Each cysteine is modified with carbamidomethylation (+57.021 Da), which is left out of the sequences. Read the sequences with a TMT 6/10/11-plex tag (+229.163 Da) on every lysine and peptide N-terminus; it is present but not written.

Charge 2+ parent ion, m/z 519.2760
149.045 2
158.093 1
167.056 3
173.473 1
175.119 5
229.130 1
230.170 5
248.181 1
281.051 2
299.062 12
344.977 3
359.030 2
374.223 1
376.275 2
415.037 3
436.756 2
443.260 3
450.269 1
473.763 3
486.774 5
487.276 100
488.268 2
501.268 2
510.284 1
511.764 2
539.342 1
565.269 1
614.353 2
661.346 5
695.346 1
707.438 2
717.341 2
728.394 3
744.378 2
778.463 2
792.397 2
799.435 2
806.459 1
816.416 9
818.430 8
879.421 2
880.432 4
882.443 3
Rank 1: M[Oxidation]GMLNAR (85%)
PTMs: oxidation on M1; Formula: C39[13C]4H77N12[15N]O12S2; Mass error: +1.3 ppm; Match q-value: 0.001; Neutral mass: 1036.537 Da; Residues the ladder does not order: G2-M3, L4-N5
Ions assigned: 158.093: y1-NH3+; 175.119: y1+; 229.130: y2-NH3+; 230.170: intact tag; 487.276: precursor-CH4SO++; 501.268: b3-CH4SO+; 565.269: b3+; 614.353: b4-CH4SO+; 661.346: y6+; 728.394: b5-CH4SO+; 792.397: b5+; 799.435: b6-CH4SO+

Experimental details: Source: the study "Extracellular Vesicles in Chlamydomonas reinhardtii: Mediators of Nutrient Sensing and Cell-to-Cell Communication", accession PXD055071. organism=Chlamydomonas reinhardtii. Sample conditions: material: extracellular vesicles from culture medium. The peptides result from digestion with trypsin. The peptide ions were fragmented by HCD; the mass spectrometer was Orbitrap Fusion.